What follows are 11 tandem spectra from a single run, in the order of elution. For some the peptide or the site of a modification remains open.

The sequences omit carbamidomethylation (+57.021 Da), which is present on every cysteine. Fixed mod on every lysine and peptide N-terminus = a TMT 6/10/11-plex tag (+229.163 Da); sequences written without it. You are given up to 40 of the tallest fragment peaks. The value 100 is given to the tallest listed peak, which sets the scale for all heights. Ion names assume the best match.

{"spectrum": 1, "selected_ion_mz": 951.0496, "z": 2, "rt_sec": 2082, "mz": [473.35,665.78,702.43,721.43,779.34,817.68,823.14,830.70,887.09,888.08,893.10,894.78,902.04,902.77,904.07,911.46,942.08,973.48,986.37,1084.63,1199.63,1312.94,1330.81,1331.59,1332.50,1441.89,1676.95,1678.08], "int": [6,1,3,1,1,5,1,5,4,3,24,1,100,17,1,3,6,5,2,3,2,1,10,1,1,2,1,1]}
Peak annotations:
m/z 817.68: b3
m/z 830.70: y3
m/z 902.04: precursor-H3PO4++
m/z 942.08: precursor-H2O++
m/z 973.48: b5-H3PO4
m/z 1084.63: y5
Leading candidate: DDKSS[+79.9663]PKK [possible, 55%]; or KDDKS[+79.9663]SPK [possible, 40%]

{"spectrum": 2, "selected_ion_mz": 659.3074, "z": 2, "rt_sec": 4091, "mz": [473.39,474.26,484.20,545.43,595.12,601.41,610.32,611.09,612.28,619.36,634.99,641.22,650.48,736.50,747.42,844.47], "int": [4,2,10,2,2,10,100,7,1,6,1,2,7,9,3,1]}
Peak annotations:
m/z 473.39: b3-H3PO4
m/z 474.26: y4
m/z 484.20: b2
m/z 610.32: precursor-H3PO4++
m/z 650.48: precursor-H2O++
m/z 747.42: y7
m/z 844.47: b6
Leading candidate: SS[+79.9663]SMAAGLER [unlikely, 35%]; or S[+79.9663]SSMAAGLER [unlikely, 30%]; or SSS[+79.9663]MAAGLER [unlikely, 25%]
Protein's organism: Mus musculus

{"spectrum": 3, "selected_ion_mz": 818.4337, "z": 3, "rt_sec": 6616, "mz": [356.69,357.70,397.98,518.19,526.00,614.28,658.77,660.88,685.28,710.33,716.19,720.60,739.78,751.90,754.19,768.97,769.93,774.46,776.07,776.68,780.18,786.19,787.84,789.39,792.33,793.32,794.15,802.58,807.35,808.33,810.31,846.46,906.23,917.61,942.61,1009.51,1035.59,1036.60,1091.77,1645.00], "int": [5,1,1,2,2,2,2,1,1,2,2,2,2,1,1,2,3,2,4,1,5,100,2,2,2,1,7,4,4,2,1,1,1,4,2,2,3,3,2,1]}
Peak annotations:
m/z 356.69: y6-H3PO4++
m/z 518.19: b8++
m/z 614.28: b10-H2O++
m/z 786.19: precursor-H3PO4+++
m/z 792.33: y6-H2O
m/z 793.32: y6-H2O M+1
m/z 794.15: b6
m/z 1035.59: b8
Leading candidate: VAAGHELQPLAIVDQRPSS[+79.9663]R [possible, 45%]; or VAAGHELQPLAIVDQRPS[+79.9663]SR [possible, 45%]
Protein's organism: Mus musculus

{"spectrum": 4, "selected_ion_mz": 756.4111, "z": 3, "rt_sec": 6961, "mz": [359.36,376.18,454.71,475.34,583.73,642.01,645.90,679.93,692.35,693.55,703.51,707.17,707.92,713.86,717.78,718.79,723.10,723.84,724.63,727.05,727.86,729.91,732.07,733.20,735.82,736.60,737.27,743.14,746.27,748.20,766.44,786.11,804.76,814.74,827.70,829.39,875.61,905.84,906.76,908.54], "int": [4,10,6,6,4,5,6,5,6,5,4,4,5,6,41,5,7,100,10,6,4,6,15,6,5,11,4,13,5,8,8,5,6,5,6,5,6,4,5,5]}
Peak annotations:
m/z 908.54: b4
Leading candidate: KFSSPPPLAIGTSS[+79.9663]PSR [likely, 70%]; or KFSSPPPLAIGTS[+79.9663]SPSR [unlikely, 10%]; or KFSSPPPLAIGT[+79.9663]SSPSR [unlikely, 5%]
Protein's organism: Mus musculus

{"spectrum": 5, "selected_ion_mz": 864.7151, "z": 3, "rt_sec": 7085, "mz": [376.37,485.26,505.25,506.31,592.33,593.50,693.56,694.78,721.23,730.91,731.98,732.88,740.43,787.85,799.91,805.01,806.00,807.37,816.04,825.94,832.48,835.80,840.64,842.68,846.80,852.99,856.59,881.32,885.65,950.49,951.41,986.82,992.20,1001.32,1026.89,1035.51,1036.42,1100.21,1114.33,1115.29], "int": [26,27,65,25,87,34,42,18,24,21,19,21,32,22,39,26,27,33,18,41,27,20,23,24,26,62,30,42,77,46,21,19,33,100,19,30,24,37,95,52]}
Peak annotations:
m/z 376.37: y1
m/z 505.25: y2
m/z 506.31: y2 M+1
m/z 592.33: y3
m/z 593.50: y3 M+1
m/z 693.56: y4
m/z 730.91: y11-H2O++
m/z 799.91: b11++
m/z 807.37: b12-H3PO4++ or y5-NH3
m/z 832.48: precursor-H3PO4+++
m/z 835.80: b13-H3PO4++
m/z 856.59: b12++
m/z 881.32: y6
m/z 950.49: b14++
m/z 1001.32: b15++
m/z 1035.51: b16-H2O++
m/z 1114.33: b7
m/z 1115.29: b7 M+1
Leading candidate: ESES[+79.9663]DQEPEEEIGMTSEK [possible, 45%]; or ES[+79.9663]ESDQEPEEEIGMTSEK [possible, 45%]
Protein's organism: Mus musculus

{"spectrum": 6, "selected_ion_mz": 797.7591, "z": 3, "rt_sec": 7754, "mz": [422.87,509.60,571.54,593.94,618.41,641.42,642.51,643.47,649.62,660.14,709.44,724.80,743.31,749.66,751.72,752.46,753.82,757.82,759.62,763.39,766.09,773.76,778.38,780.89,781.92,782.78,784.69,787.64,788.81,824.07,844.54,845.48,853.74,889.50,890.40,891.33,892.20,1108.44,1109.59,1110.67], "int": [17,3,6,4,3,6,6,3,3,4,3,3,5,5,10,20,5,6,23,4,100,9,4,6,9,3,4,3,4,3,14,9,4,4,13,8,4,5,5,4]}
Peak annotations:
m/z 642.51: y11++
m/z 778.38: b14-H3PO4++
m/z 890.40: y16-H2O++ or y16-NH3++
m/z 1108.44: b9
m/z 1109.59: b9 M+1
Leading candidate: NPPGPISSEPAS[+79.9663]PLHTIVIR [possible, 50%]; or NPPGPISSEPASPLHT[+79.9663]IVIR [unlikely, 10%]

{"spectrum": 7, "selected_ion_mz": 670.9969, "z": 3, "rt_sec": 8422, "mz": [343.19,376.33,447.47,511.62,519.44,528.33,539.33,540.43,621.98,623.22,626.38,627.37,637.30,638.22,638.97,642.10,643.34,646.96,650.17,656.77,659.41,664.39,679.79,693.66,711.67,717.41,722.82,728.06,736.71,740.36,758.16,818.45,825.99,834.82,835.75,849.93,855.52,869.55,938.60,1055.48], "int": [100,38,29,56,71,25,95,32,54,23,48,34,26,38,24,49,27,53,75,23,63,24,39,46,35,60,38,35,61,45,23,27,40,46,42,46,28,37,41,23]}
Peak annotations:
m/z 343.19: y3
m/z 528.33: y11++
m/z 539.33: y5
m/z 540.43: y5 M+1
m/z 626.38: y6
m/z 638.22: precursor-H3PO4+++
m/z 693.66: b11++
m/z 728.06: b12-H2O++
m/z 736.71: b12++ or b13-H3PO4++
m/z 740.36: y8
m/z 825.99: b14-H2O++
m/z 855.52: y9
m/z 1055.48: b7 or y11
Leading candidate: SMEVLS[+79.9663]VTDGGSPVPAR [likely, 75%]; or S[+79.9663]MEVLSVTDGGSPVPAR [unlikely, 15%]; or SMEVLSVT[+79.9663]DGGSPVPAR [unlikely, 5%]
Protein's organism: Mus musculus

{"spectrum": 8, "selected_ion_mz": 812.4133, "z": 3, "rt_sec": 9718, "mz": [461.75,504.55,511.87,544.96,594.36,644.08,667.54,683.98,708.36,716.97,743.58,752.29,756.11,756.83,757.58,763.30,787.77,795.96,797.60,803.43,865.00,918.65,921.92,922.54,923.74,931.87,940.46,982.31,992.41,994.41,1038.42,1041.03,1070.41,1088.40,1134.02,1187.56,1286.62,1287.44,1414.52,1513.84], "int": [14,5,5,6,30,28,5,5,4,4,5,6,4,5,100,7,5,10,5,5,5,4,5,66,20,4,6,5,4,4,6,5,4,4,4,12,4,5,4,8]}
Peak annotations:
m/z 461.75: y6++
m/z 504.55: y2
m/z 594.36: b8++
m/z 644.08: b9++
m/z 667.54: y3
m/z 757.58: b11++
m/z 803.43: y12++
m/z 918.65: y14-H2O++
m/z 922.54: y6
m/z 923.74: y6 M+1
m/z 1088.40: b7
m/z 1187.56: b8
m/z 1286.62: b9
m/z 1513.84: b11
Leading candidate: NAS[+79.9663]TFEEVVQVPSAYQK [possible, 55%]; or NAST[+79.9663]FEEVVQVPSAYQK [possible, 40%]
Protein's organism: Mus musculus

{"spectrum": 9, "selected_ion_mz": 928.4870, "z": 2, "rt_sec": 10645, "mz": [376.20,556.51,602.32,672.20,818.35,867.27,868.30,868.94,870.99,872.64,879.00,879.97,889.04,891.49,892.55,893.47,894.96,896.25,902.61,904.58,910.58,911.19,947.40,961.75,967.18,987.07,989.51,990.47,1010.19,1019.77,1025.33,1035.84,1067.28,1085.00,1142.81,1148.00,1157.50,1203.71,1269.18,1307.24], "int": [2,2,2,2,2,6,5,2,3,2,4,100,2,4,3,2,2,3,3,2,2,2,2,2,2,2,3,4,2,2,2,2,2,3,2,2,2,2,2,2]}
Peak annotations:
m/z 376.20: y1
m/z 867.27: b5
m/z 879.97: precursor-H3PO4++
m/z 891.49: y6-H3PO4
m/z 892.55: y6-H3PO4 M+1
m/z 989.51: y6
m/z 1203.71: y8
Leading candidate: YYPVDGYS[+79.9663]LLK [probable, 85%]; or YYPVDGY[+79.9663]SLLK [unlikely, 5%]

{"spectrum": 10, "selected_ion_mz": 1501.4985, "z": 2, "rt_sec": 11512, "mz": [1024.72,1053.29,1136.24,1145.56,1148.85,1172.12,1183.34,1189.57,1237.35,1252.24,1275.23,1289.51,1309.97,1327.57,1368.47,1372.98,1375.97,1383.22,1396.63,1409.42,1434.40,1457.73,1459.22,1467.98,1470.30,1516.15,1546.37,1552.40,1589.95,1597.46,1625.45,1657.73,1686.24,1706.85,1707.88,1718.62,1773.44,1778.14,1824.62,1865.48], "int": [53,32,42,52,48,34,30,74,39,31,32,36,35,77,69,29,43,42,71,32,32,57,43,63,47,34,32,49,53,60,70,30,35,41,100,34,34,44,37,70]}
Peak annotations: none
Leading candidate: unidentified

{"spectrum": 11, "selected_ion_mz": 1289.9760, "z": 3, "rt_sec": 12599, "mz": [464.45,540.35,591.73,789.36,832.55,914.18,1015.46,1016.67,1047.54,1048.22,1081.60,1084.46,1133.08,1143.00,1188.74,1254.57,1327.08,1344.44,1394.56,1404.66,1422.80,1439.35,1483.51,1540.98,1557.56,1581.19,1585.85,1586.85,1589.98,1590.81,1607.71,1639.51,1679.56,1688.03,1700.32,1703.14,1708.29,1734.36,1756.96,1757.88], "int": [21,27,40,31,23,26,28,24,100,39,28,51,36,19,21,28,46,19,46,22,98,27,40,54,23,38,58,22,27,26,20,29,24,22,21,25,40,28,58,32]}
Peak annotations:
m/z 540.35: b3-H3PO4
m/z 789.36: y5
m/z 914.18: y13++
m/z 1015.46: b6
m/z 1047.54: y16++
m/z 1084.46: b7-H2O
m/z 1133.08: b20-H2O++
m/z 1188.74: b9-H3PO4
m/z 1422.80: y10
m/z 1483.51: b25++
m/z 1540.98: b27-H3PO4++
m/z 1585.85: y11
m/z 1586.85: y11 M+1
m/z 1589.98: b27++
m/z 1639.51: b28++
Leading candidate: LQS[+79.9663]TEFSPSGSEAGSPGLQIYPYEMLVVTNK [possible, 45%]; or LQST[+79.9663]EFSPSGSEAGSPGLQIYPYEMLVVTNK [unlikely, 15%]; or LQSTEFS[+79.9663]PSGSEAGSPGLQIYPYEMLVVTNK [unlikely, 15%]; or LQSTEFSPSGSEAGS[+79.9663]PGLQIYPYEMLVVTNK [unlikely, 10%]
Protein's organism: Mus musculus

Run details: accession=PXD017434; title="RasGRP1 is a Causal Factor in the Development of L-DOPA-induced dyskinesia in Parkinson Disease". Sample: Mus musculus. Sample details: material: striatum; treatment: L-DOPA; extract: phosphopeptide enrichment (Fe-NTA). The peptides come from proteins digested with trypsin. The instrument was Orbitrap Fusion, and the fragmentation method was CID. Low-resolution MS/MS; allow 0.5 m/z on fragment masses.